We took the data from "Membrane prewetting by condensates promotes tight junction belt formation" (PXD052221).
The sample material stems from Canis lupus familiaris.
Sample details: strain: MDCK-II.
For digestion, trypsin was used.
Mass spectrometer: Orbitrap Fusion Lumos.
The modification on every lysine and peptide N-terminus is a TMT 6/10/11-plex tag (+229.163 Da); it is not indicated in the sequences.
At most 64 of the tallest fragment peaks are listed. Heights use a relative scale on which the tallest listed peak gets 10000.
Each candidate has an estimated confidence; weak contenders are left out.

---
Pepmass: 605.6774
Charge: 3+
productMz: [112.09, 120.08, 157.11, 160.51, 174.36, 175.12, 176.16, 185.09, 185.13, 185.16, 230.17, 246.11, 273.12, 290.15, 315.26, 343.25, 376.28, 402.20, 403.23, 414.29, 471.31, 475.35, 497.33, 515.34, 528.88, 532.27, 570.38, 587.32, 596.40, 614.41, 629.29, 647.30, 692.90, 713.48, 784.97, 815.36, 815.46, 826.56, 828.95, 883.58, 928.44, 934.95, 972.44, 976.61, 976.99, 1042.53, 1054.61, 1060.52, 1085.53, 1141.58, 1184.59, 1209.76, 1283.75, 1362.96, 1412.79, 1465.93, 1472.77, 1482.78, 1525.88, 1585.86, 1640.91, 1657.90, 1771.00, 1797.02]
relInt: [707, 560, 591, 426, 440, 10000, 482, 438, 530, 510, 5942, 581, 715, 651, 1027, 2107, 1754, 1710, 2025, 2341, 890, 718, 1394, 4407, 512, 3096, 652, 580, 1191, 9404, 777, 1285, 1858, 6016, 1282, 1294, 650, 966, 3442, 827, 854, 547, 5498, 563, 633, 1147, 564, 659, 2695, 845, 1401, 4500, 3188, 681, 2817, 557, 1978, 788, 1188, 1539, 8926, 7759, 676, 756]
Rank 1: LATVVIGERDELDR (0.99)
Mods: only the fixed ones | Chemical formula: C75[13C]4H136N21[15N]O26 | Calculated monoisotopic mass: 1814.0101 Da | Precursor mass error: +0.2 ppm | Share of listed intensity explained: 68% | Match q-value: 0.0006 | Source protein: Integrin beta (ITGB4, A0A8C0M6I2) | Species: Canis lupus | Specificity: one end was not made by the enzyme
Explained peaks:
- y1, 175.12
- y2, 290.15
- y3, 403.23
- y4, 532.27
- y5, 647.30
- y6^2+, 402.20
- y13, 1472.77
- b1, 343.25
- b2, 414.29
- b3, 515.34
- b4, 614.41
- b5, 713.48
- b6, 826.56
- b7, 883.58
- b10, 1283.75
- b11, 1412.79
- b12, 1525.88
- b13, 1640.91
- y1-H2O, 157.11
- y2-NH3, 273.12
- y5-H2O, 629.29
- y8-NH3, 972.44
- y9-NH3, 1085.53
- y10-NH3, 1184.59
- b3-H2O, 497.33
- b4-H2O, 596.40
- a1, 315.26
- imm R-NH3, 112.09
- intact tag, 230.17